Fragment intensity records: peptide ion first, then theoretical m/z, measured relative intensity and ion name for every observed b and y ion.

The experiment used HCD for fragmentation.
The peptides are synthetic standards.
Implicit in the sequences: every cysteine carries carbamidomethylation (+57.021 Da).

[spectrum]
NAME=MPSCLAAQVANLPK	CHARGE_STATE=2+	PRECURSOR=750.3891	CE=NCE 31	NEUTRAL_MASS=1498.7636
mass;RA (%);annotation
147.113;18.4;y1+
244.166;100.0;y2+
316.133;29.0;b3+
357.250;5.3;y3+
471.293;13.2;y4+
476.163;13.2;b4+
542.330;18.4;y5+
589.247;7.9;b5+
636.342;5.3;y12++
641.398;5.3;y6+
684.869;76.3;y13++
731.321;5.3;b7+
769.457;7.9;y7+
840.494;39.5;y8+
859.380;23.7;b8+
911.531;57.9;y9+
958.448;7.9;b9+
1024.615;42.1;y10+
1029.486;7.9;b10+
1143.529;15.8;b11+
1184.646;18.4;y11+
1256.613;15.8;b12+
1271.678;26.3;y12+
1368.730;7.9;y13+

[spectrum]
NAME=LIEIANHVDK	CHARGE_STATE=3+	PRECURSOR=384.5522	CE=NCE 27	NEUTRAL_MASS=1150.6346
mass;RA (%);annotation
147.113;33.3;y1+
227.175;35.9;b2+
249.637;3.8;y4++
262.140;38.5;y2+
306.659;11.5;y5++
342.177;30.8;y6++
356.218;7.7;b3+
361.208;25.6;y3+
398.719;37.2;y7++
463.241;19.2;y8++
498.267;32.1;y4+
519.783;10.3;y9++
612.310;29.5;y5+
683.347;100.0;y6+
796.431;34.6;y7+
925.474;12.8;y8+

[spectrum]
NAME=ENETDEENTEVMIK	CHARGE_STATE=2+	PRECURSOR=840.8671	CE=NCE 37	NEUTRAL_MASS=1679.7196
mass;RA (%);annotation
147.113;100.0;y1+
244.093;82.7;b2+
260.197;72.9;y2+
373.135;30.9;b3+
391.237;85.2;y3+
474.183;11.1;b4+
490.306;62.9;y4+
619.348;14.8;y5+
720.396;17.3;y6+
834.439;18.5;y7+
963.482;48.1;y8+
1207.551;37.0;y10+
1308.599;13.6;y11+

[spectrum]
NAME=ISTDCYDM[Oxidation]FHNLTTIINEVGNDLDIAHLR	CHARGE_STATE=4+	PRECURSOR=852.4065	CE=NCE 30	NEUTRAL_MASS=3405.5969
mass;RA (%);annotation
175.119;11.0;y1+
201.123;31.0;b2+
213.135;2.0;y3++
288.203;12.0;y2+
305.195;4.0;y5++
362.709;2.0;y6++
417.198;7.0;b4+
419.251;8.0;y7++
425.262;21.0;y3+
476.764;3.0;y8++
496.299;36.0;y4+
533.786;6.0;y9++
562.296;17.0;y10++
609.383;32.0;y5+
611.831;16.0;y11++
643.744;1.0;b10++
676.352;2.0;y12++
700.766;4.0;b11++
724.410;39.0;y6+
733.373;12.0;y13++
740.292;9.0;b6+
757.308;4.0;b12++
789.915;8.0;y14++
807.832;1.0;b13++
837.494;27.0;y7+
846.457;5.0;y15++
858.356;8.0;b14++
914.898;4.0;b15++
947.505;1.0;y17++
952.521;18.0;y8+
997.476;3.0;y25+++
1028.461;3.0;b17++
1066.564;19.0;y9+
1069.501;2.0;y27+++
1098.512;3.0;y28+++
1123.585;100.0;y10+
1222.654;25.0;y11+
1351.696;8.0;y12+
1400.525;4.0;b11+
1465.739;14.0;y13+
1578.823;4.0;y14+

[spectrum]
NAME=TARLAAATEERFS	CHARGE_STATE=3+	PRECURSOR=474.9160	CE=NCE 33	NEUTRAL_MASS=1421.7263
mass;RA (%);annotation
106.050;12.0;y1+
173.092;6.0;b2+
221.642;1.0;b4++
253.118;5.0;y2+
257.161;8.0;b5++
292.679;7.0;b6++
328.198;2.0;b7++
329.193;11.0;b3+
378.722;3.0;b8++
384.680;9.0;y6++
409.219;21.0;y3+
442.277;9.0;b4+
513.314;45.0;b5+
538.262;93.0;y4+
584.352;100.0;b6+
585.815;8.0;b11++
625.828;5.0;y11++
655.389;65.0;b7+
659.349;2.0;b12++
661.347;3.0;y12++
667.305;80.0;y5+
756.436;7.0;b8+
768.352;50.0;y6+
839.389;11.0;y7+
910.427;2.0;y8+

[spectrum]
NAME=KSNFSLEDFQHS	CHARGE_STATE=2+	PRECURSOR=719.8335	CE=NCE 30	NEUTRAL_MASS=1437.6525
mass;RA (%);annotation
216.134;9.0;b2+
243.109;100.0;y2+
330.177;8.0;b3+
371.167;10.0;y3+
461.219;2.0;b8++
477.246;9.0;b4+
518.236;18.0;y4+
534.753;1.0;b9++
564.278;8.0;b5+
633.263;17.0;y5+
667.312;24.0;b11++
677.362;8.0;b6+
762.305;17.0;y6+
806.404;11.0;b7+
875.389;17.0;y7+
921.431;30.0;b8+
962.421;27.0;y8+
1068.500;16.0;b9+
1109.490;11.0;y9+
1196.558;39.0;b10+
1223.533;11.0;y10+
1310.565;17.0;y11+

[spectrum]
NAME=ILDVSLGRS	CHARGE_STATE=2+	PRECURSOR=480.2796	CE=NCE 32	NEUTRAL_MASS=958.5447
mass;RA (%);annotation
227.175;14.0;b2+
319.172;6.0;y3+
342.202;16.0;b3+
432.257;9.0;y4+
519.289;35.0;y5+
618.357;33.0;y6+
733.384;100.0;y7+
846.468;25.0;y8+